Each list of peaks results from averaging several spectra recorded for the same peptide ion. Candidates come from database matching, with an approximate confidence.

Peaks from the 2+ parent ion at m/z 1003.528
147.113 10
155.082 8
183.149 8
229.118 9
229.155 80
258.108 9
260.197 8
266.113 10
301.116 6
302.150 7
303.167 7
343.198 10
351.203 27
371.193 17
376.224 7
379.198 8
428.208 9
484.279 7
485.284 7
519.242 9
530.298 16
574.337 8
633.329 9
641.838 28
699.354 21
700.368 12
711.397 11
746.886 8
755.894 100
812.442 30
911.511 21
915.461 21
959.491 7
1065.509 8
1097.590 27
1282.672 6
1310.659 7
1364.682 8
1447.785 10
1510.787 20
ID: VAEK[+68.0262]IDGQWVTHQWLK (0.99)
Mods: crotonylation on K4 | Calculated monoisotopic mass: 2005.0421 Da | Share of listed intensity explained: 50% | Taxon: Escherichia coli | Order not shown by the fragments: V1-K4, G7-Q8, Q13-W14
Peak identities:
755.894 → y12^2
812.442 → y6
641.838 → y10^2
1097.590 → y8
911.511 → y7
699.354 → y11^2
1510.787 → y12
711.397 → y5
147.113 → y1
633.329 → y10-17^2
229.118 → ID internal
746.886 → y12-18^2
260.197 → y2
574.337 → y4
1282.672 → y10
301.116 → DGQ internal

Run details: Taxon: Escherichia coli. The peptide ions were fragmented by HCD.